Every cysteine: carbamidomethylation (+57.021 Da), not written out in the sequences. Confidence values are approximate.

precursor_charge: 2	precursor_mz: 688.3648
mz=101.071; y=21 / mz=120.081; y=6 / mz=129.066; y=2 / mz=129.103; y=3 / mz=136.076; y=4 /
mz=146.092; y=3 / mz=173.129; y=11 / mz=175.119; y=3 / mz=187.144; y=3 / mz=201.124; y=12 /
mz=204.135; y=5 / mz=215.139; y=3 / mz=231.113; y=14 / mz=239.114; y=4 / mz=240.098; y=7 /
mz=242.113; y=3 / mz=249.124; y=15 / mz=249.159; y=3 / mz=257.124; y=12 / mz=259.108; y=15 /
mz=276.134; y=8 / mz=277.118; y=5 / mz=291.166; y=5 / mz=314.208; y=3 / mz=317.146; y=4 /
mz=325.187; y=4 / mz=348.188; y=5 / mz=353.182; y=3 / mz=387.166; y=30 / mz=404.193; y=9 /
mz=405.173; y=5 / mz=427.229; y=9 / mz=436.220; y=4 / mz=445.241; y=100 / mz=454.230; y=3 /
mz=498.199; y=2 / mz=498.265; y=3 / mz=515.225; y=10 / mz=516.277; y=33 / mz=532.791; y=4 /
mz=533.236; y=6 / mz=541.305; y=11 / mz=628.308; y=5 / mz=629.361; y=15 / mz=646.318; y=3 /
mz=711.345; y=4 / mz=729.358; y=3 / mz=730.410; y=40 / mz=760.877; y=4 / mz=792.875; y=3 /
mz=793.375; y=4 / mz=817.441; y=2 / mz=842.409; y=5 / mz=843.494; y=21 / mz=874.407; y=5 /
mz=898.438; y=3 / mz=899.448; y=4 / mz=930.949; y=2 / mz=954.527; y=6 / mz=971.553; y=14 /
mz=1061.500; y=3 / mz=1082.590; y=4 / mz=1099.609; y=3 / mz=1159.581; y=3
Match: EFQQLTLAPGSGK [very high, 99%]
Chemical formula: C61H98N16O20; Monoisotopic mass: 1374.7143 Da; Precursor mass error: +0.5 ppm; Protein's organism: Synechocystis sp.; Measured neutral mass: 1374.715 Da; Residues the ladder does not order: E1-F2, G12-K13
Matched peaks: 101.071 = immonium Q; 120.081 = immonium F; 129.103 = y_1-H2O; 187.144 = LT-CO internal; 204.135 = y_2; 215.139 = LT internal; 242.113 = PGS internal; 249.124 = a_2; 257.124 = QQ internal; 259.108 = b_2-H2O; 276.134 = FQ internal; 277.118 = b_2; 291.166 = y_3; 348.188 = y_4; 387.166 = b_3-H2O; 404.193 = FQQ internal; 405.173 = b_3; 427.229 = y_5-H2O; 445.241 = y_5; 498.265 = y_6-H2O; 515.225 = b_4-H2O; 516.277 = y_6; 533.236 = b_4; 541.305 = y_11-H2O 2+; 628.308 = b_5-H2O; 629.361 = y_7; 646.318 = b_5; 729.358 = b_6-H2O; 730.410 = y_8; 843.494 = y_9; 954.527 = y_10-NH3; 971.553 = y_10; 1082.590 = y_11-NH3; 1099.609 = y_11

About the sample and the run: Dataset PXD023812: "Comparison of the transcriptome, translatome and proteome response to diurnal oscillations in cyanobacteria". organism=Synechocystis sp. PCC 6803 substr. GT-I. Experimental condition: strain: PCC 6803 substrain GT-I; material: cells; medium: BG-11; setting: turbidostat photobioreactor, artificial day-night light regime, 7% CO2. The proteins underwent trypsin digestion. Peptides were fragmented with HCD and the spectra were recorded on Q Exactive HF.